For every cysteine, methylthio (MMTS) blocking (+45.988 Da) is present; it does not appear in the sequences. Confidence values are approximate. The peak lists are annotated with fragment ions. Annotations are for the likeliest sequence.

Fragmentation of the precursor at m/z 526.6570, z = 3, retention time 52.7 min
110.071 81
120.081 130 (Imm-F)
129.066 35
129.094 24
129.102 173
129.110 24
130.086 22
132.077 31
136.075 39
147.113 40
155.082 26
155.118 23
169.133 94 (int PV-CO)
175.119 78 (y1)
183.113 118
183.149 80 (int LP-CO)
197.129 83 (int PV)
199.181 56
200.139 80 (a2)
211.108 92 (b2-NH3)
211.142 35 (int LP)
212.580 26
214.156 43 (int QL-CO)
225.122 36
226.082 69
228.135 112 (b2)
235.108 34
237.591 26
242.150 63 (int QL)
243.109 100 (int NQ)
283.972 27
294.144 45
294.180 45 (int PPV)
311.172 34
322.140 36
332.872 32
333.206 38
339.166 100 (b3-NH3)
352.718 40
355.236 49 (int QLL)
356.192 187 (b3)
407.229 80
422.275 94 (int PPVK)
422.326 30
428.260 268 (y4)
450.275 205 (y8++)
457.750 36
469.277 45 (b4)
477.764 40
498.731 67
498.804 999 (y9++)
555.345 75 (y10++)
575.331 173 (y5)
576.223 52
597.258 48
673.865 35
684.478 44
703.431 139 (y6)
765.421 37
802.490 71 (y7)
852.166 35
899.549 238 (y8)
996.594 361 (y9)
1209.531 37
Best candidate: LNQLLPPVKFPVGR (almost certain)
Modified residues: none | Elemental formula: C75H124N20O17 | Precursor error: +2.4 ppm | Protein match: Fatty acid synthase-like (LOC113472160, A0A3Q0JGL4) | Organism: Diaphorina citri | Neutral mass: 1576.949 Da

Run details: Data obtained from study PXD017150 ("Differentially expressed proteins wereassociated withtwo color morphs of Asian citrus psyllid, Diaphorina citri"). The biological source of the sample is Diaphorina citri. Cleaved with trypsin. Mass spectrometer: Q Exactive.